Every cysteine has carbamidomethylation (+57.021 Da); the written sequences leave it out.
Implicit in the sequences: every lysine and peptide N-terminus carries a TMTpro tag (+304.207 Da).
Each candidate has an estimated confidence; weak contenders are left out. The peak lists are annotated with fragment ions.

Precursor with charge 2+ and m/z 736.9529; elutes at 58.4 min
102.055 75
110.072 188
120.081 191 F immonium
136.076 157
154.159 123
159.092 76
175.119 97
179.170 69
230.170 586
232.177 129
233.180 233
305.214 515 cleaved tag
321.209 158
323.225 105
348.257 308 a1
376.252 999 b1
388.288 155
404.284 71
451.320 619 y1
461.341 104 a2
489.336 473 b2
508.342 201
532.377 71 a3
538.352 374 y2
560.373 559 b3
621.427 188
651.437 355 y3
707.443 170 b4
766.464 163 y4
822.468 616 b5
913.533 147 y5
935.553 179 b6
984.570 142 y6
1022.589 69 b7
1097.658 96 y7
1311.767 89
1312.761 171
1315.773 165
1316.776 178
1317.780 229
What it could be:
1) ALAFDLSK: 99%
PTMs: only the fixed ones
Monoisotopic mass: 1471.8896 Da
Backbone bonds with an ion: 7 of 7
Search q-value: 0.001
Organism: Homo sapiens
Peptide ends: one end was not made by the enzyme
Order taken from the database: none

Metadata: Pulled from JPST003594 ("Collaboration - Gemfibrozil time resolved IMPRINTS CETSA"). This sample is of Homo sapiens origin. Experimental condition: strain: PC3; fraction: 17. The protein sample was treated with trypsin for digestion. Instrument: Q Exactive (fragmentation by HCD).